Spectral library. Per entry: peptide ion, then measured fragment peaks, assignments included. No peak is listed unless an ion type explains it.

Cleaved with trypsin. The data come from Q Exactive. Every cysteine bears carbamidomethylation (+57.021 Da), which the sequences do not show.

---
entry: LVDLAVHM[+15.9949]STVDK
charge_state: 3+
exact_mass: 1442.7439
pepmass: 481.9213
mass: [110.07, 129.10, 130.09, 147.11, 185.16, 213.16, 262.14, 300.15, 466.73, 502.25, 616.30, 616.80, 769.38, 833.38]
rel_int: [235, 491, 270, 495, 999, 293, 235, 252, 63, 65, 167, 212, 209, 151]
ann: ["Imm-H", "y1-H2O", "y1-NH3", "y1", "a2", "b2", "y2", "internal DLA", "y8²⁺", "y9²⁺", "y11²⁺", "y11²⁺ isotope", "y7-CH4SO", "y7"]
How sure: 99%

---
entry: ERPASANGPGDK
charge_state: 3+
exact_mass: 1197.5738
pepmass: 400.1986
mass: [87.06, 129.10, 286.15, 319.16, 416.22, 473.24, 523.26, 541.27, 570.25, 587.27]
rel_int: [999, 357, 305, 536, 360, 897, 555, 426, 413, 511]
ann: ["Imm-N", "y1-H2O", "b2", "y3", "y4", "y5", "b5-H2O", "b5", "y6-NH3", "y6"]
How sure: 99%